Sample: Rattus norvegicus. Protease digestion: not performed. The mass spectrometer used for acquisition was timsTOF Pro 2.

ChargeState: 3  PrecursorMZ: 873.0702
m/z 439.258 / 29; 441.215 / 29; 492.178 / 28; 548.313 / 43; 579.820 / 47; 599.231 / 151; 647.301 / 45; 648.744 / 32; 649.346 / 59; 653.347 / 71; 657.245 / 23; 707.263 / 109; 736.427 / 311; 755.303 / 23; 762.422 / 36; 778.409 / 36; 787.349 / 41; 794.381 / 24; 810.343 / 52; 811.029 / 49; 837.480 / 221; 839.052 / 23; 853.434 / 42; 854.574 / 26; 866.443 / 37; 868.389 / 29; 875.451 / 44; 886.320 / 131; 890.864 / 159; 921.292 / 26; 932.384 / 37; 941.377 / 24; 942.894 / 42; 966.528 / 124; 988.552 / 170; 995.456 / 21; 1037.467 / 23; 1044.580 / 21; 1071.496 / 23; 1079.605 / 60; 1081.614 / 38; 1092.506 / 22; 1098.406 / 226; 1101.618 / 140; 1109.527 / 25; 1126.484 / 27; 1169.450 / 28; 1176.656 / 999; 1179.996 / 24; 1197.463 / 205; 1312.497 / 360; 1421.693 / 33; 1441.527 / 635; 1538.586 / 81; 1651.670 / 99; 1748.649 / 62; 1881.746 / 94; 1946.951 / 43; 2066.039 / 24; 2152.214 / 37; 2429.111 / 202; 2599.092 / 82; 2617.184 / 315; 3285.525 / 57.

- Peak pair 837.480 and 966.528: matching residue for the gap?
  The gap amounts to 129.048; the matching residue is glutamate (E) at residue mass 129.043.

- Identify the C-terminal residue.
  Glycine, symbol G.

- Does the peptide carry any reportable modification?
  Yes, the peptide bears oxidation on M2.

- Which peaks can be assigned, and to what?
  439.258 y(4) | 736.427 y(7) | 837.480 y(8) | 966.528 y(9) | 1079.605 y(10) | 1176.656 y(11) | 653.347 y(12)++ | 866.443 y(16)++ | 886.320 b(7) | 492.178 b(8)++ | 1098.406 b(9) | 1197.463 b(10) | 599.231 b(10)++ | 1312.497 b(11) | 1441.527 b(12) | 1538.586 b(13) | 1651.670 b(14) | 890.864 b(15)++ | 1881.746 b(16) | 941.377 b(16)++ | 2429.111 b(21) | 579.820 y(11)-H2O++ | 932.384 b(16)-H2O++ | 1037.467 b(18)-H2O++ | 2617.184 parent | 548.313 int(PLSHI)

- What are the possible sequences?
  LM(+15.99)EHEDDPDVDEPLETPLSHILG [0.99]

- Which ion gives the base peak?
  The signal at m/z 1176.656 corresponds to y(11), namely the last 11 residues (PLETPLSHILG), charge 1+.